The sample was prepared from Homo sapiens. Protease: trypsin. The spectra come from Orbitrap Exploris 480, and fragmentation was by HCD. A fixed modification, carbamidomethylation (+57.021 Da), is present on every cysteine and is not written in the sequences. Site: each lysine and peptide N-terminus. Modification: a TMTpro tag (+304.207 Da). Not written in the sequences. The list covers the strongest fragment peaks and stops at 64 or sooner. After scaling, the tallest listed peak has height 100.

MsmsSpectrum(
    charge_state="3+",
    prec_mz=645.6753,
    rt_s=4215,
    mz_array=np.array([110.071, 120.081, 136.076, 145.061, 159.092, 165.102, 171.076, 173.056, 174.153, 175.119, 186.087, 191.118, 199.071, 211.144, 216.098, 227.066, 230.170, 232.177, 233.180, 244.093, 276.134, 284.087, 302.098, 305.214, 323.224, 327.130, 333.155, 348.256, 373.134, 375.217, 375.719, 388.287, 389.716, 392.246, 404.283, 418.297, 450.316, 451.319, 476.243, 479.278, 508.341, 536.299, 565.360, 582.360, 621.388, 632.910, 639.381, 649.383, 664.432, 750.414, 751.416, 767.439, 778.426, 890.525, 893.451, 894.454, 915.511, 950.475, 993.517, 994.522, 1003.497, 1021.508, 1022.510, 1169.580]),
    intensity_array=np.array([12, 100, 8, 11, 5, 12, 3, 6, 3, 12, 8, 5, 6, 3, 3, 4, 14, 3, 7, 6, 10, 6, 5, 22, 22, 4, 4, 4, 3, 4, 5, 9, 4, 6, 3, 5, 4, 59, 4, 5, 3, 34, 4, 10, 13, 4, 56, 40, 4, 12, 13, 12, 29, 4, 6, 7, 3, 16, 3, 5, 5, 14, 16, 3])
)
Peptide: SSGIEN(+0.98)GAFQGMK (99%)
Modifications: deamidation on N6
Chemical formula: C71[13C]14H137N17[15N]4O27S
Precursor mass error: -1.2 ppm
Bond coverage: 12 of 12
Species: Homo sapiens
Measured neutral mass: 1934.004 Da
Assignments: {"immonium F": 120.081, "y1": 451.319, "y3": 639.381, "b4": 649.383, "b3": 536.299, "b5": 778.426, "tag ion": 305.214, "b8 isotope": 1022.510, "b7": 950.475, "b8": 1021.508, "a4": 621.388, "y4-NH3": 750.414, "y4": 767.439, "SG internal": 145.061, "FQ internal": 276.134, "y2": 582.360, "QG internal": 186.087, "b6 isotope": 894.454, "b1": 392.246, "b6": 893.451, "N(+0.98)G internal": 173.056, "N(+0.98)GA internal": 244.093, "EN(+0.98)G-H2O internal": 284.087, "EN(+0.98)G internal": 302.098, "b8-H2O": 1003.497, "b2": 479.278, "FQG internal": 333.155, "a8": 993.517, "EN(+0.98)GA internal": 373.134}